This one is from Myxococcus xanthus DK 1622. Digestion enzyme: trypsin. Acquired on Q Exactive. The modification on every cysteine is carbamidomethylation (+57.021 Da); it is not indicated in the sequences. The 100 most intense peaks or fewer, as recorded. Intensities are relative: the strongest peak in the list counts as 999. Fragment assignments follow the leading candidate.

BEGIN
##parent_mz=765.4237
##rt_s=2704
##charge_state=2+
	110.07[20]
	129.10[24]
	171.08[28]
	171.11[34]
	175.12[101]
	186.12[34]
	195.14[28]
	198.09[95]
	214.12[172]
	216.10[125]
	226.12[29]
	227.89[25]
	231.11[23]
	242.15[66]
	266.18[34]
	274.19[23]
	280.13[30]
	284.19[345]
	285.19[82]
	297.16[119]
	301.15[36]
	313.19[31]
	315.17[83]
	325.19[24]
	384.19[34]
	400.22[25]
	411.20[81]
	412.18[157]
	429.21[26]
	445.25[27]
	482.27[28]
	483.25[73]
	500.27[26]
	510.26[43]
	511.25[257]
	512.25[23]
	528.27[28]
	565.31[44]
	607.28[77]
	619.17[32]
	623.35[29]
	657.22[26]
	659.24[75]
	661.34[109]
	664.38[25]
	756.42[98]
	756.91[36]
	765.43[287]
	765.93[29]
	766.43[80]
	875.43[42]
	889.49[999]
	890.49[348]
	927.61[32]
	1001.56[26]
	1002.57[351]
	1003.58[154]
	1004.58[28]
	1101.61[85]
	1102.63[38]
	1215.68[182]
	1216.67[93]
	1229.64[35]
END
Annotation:
ion	m/z
y1 +R	175.12
y2 +V	274.19
y5 +AGY	565.31
y6 +V	664.38
y8 +PQ	889.49
y8^2	445.25
y9 +L	1002.57
y11 +NV	1215.68
b2 +QS	216.10
b3 +V	315.17
b4 +N	429.21
b5 +V	528.27
b2-H2O	198.09
b3-H2O	297.16
b4-H2O	411.20
b4-NH3	412.18
b5-H2O	510.26
b5-NH3	511.25
b6-H2O	623.35
precursor-H2O^2	756.42
precursor-NH3^2	756.91
VA internal	171.11
VN-CO internal	186.12
VN internal	214.12
PQ internal	226.12
SVN internal	301.15
VNV internal	313.19
PQV internal	325.19
b5-NH3 13C	512.25
y8 13C	890.49
y9 13C	1003.58
First choice: QSVNVLPQVAGYVR (0.99)
Molecular formula: C68H112N20O20
Precursor mass error: -2.2 ppm
Organism: Myxococcus xanthus
Residues the ladder does not order: Q1-S2, P7-Q8, A10-Y12